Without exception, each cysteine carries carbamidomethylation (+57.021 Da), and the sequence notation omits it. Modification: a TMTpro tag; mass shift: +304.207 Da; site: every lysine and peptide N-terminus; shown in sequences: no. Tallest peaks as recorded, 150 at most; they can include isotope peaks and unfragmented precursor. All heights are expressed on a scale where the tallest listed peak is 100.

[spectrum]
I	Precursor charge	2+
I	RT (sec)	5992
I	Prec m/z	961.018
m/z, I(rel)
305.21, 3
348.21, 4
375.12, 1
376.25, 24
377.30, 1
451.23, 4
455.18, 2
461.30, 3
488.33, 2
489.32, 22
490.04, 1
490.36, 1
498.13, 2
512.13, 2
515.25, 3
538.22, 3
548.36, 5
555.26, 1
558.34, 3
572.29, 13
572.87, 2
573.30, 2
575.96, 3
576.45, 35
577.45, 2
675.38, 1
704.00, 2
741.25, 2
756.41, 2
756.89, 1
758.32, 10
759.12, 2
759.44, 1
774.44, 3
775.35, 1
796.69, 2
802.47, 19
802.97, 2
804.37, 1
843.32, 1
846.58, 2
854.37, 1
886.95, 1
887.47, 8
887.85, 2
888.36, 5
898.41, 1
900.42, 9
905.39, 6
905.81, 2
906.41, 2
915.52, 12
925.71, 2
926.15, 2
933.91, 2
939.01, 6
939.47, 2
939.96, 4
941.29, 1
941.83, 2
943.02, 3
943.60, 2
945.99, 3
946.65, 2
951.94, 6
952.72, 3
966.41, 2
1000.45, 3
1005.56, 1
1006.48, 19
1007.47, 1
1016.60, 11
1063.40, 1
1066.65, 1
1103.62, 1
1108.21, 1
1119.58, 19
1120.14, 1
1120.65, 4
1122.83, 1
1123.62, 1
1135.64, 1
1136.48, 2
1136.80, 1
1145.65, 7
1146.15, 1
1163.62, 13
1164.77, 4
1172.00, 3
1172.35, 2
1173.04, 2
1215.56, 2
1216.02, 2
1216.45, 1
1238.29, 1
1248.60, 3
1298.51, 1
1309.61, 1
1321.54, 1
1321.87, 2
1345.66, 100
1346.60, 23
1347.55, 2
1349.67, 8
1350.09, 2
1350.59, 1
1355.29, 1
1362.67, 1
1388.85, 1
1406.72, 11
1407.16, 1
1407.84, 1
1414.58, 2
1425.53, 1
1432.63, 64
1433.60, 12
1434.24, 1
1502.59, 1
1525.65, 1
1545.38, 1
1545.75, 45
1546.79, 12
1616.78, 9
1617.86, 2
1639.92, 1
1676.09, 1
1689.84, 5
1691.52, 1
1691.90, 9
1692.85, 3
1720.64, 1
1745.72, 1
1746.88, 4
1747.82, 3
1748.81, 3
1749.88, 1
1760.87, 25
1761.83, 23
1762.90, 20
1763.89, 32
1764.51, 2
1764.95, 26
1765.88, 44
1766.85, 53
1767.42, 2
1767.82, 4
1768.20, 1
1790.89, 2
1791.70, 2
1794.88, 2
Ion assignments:
515.25 y(4)
572.29 y(5) +G
758.32 y(6) +W
905.39 y(7) +F
1006.48 y(8) +T
1119.58 y(9) +I
1248.60 y(10) +E
1345.66 y(11) +P
1432.63 y(12) +S
1545.75 y(13) +L
376.25 b(1) +A
489.32 b(2) +L
576.45 b(3) +S
802.47 b(5) +PE
915.52 b(6) +I
1016.60 b(7) +T
1163.62 b(8) +F
1349.67 b(9) +W
1406.72 b(10) +G
1689.84 b(12) +PW
1746.88 b(13) +G
558.34 b(3)-H2O
1145.65 b(8)-H2O
348.21 a(1)
461.30 a(2)
548.36 a(3)
774.44 a(5)
887.47 a(6) or y(7)-H2O
951.94 prec-H2O 2+
377.30 b(1) iso1
577.45 b(3) iso1
1007.47 y(8) iso1
1164.77 b(8) iso1
1346.60 y(11) iso1
1433.60 y(12) iso1
1546.79 y(13) iso1
1747.82 b(13) iso1
Sequence: ALSPEITFWGPWGR [99%]
Mods: only the fixed ones
Elemental formula: C86[13C]7H134N20[15N]2O22
Backbone bonds with an ion: 12 of 13
Neutral mass: 1920.021 Da

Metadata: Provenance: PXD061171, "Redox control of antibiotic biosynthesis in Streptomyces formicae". Species sampled: Streptomyces formicae. Conditions of this sample: material: whole-cell biomass; medium: SFM agar; time: 5 days growth. Proteins were subjected to digestion with trypsin. MS instrument: Orbitrap Eclipse | fragmentation: CID. MS2 resolution: low (0.5 m/z tolerance).